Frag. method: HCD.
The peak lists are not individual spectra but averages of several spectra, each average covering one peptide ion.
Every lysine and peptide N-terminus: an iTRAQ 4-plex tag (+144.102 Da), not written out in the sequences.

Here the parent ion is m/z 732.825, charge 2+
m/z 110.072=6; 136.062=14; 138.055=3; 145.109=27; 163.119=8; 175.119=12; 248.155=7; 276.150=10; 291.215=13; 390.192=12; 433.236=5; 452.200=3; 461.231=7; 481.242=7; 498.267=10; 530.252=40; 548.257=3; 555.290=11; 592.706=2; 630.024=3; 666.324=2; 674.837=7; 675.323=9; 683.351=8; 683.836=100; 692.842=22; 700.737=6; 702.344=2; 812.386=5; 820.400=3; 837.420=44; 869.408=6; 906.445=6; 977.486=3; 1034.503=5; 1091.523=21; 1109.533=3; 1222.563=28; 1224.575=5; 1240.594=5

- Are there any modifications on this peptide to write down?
  Yes, the peptide has phosphorylation on S5.

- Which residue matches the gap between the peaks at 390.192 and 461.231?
  A difference of 71.039 is observed; it matches alanine (A), residue mass 71.037.

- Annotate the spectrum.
  y1 175.119; y4 498.267; y5 555.290; y6 683.351; y8 837.420; b1 276.150; b3 390.192; b4 461.231; y4-NH3 481.242; y6-NH3 666.324; y8-NH3 820.400; y9-H3PO4 906.445; y10-H3PO4 977.486; y11-H3PO4 1034.503; y12-H3PO4 1091.523; b5-H3PO4 530.252; b8-H3PO4 812.386; b9-H3PO4 869.408; a1 248.155; a4 433.236; prec-H3PO4 2+ 683.836; tag ion 145.109

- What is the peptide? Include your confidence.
  MGGAS(ph)PGQGPPER
Est. probability: 0.99
Other candidates: none in contention

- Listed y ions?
  y1, y4, y5, y6 and y8.

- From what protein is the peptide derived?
  Sulfhydryl oxidase 1 (Qsox1, Q8BND5), residues 617 to 629.